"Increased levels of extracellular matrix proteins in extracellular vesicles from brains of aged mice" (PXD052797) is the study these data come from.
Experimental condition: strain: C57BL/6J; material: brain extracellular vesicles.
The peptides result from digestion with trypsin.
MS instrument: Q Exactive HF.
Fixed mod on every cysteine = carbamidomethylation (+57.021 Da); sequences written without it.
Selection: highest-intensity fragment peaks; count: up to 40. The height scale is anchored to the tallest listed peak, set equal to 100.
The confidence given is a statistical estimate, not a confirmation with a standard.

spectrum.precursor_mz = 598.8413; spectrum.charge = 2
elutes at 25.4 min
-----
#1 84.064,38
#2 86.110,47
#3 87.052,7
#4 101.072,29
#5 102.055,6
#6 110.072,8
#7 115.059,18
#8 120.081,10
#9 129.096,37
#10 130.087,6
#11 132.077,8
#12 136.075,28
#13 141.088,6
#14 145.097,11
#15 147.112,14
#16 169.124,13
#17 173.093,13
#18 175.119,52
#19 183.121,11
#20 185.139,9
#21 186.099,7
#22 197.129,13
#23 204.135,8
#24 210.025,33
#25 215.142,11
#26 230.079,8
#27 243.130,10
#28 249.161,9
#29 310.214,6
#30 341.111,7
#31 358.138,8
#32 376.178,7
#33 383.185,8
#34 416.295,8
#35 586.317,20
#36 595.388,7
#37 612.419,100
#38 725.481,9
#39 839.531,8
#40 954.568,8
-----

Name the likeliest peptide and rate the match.
GGQDNIPVLKR (confident)

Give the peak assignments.
175.119 [y1+], 310.214 [internal IPV], 341.111 [b4-NH3+], 358.138 [b4+], 416.295 [y3+], 595.388 [y5-NH3+], 612.419 [y5+], 839.531 [y7+], 954.568 [y8+]

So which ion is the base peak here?
Ion: y5+. m/z: 612.419. Corresponds to the last 5 residues (PVLKR), charge 1+.

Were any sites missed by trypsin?
Count: 1. Location: after K10.